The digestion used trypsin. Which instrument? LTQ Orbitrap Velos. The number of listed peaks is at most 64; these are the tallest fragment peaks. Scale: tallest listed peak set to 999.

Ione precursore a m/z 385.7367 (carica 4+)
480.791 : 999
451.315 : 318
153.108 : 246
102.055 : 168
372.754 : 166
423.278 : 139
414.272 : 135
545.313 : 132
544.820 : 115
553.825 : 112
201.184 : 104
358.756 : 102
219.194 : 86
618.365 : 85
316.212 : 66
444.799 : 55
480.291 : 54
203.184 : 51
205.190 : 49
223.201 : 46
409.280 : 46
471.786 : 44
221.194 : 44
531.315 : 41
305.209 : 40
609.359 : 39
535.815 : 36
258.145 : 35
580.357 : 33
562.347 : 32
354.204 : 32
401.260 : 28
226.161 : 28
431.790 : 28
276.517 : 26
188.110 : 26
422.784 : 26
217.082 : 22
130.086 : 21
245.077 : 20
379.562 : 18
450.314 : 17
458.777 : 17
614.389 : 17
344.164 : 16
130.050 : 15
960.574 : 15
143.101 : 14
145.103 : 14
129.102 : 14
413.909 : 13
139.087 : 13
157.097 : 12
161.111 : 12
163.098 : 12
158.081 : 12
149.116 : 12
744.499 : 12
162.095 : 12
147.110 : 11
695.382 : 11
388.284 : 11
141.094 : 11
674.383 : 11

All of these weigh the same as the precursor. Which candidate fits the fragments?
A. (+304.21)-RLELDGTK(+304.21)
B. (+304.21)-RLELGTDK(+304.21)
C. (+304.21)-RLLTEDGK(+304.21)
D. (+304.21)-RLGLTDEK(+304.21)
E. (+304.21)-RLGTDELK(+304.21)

Choose D, (+304.21)-RLGLTDEK(+304.21). Per candidate, the matched b and y ions number 3 for A, 3 for B, 3 for C, 11 for D and 4 for E.

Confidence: 98%
Annotation:
* 480.791 = b6^2
* 451.315 = y1
* 102.055 = immonium E
* 372.754 = b4^2
* 423.278 = b5^2
* 414.272 = b5-H2O^2
* 545.313 = b7^2
* 316.212 = b3^2
* 471.786 = b6-H2O^2
* 531.315 = y7-H2O^2
* 305.209 = intact tag
* 580.357 = y2
* 562.347 = y2-H2O
* 226.161 = y1^2
* 217.082 = TD internal
* 245.077 = DE internal
* 614.389 = b3-NH3
* 960.574 = b6
* 744.499 = b4
* 695.382 = y3